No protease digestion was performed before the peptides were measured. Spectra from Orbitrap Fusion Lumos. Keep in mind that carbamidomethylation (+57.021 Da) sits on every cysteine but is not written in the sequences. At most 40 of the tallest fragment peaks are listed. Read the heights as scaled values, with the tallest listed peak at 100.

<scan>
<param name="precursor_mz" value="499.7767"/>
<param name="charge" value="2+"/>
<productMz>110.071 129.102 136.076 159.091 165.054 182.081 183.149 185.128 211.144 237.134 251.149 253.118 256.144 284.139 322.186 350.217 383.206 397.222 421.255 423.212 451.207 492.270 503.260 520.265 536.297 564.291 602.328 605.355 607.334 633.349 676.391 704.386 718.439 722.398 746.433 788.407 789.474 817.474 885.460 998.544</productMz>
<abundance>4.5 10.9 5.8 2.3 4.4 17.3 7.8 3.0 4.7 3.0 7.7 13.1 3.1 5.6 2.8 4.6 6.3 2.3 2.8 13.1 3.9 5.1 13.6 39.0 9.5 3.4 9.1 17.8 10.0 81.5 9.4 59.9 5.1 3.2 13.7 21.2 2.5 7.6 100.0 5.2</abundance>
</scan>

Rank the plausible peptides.
LPWVHLAY (prob. 0.99)

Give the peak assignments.
- H immonium, 110.071
- Y immonium, 136.076
- W immonium, 159.091
- y1, 182.081
- a2, 183.149
- int. LA, 185.128
- b2, 211.144
- int. VH, 237.134
- int. HL, 251.149
- y2, 253.118
- int. PW-CO, 256.144
- int. PW, 284.139
- int. HLA, 322.186
- int. VHL, 350.217
- int. PWV, 383.206
- b3, 397.222
- int. VHLA, 421.255
- int. WVH, 423.212
- y4, 503.260
- int. PWVH, 520.265
- int. WVHL, 536.297
- y5, 602.328
- a5, 605.355
- b5, 633.349
- int. PWVHLA, 704.386
- a6, 718.439
- b6, 746.433
- y6, 788.407
- a7, 789.474
- b7, 817.474
- y7, 885.460
- prec, 998.544

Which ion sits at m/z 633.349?
Ion b5 is the peak at m/z 633.349: the first 5 residues (LPWVH), charge 1+.

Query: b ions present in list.
b2, b3, b5, b6 and b7.

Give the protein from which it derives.
E3 ubiquitin-protein ligase RNF213 (RNF213, Q63HN8, Homo sapiens), residues 3811 to 3818.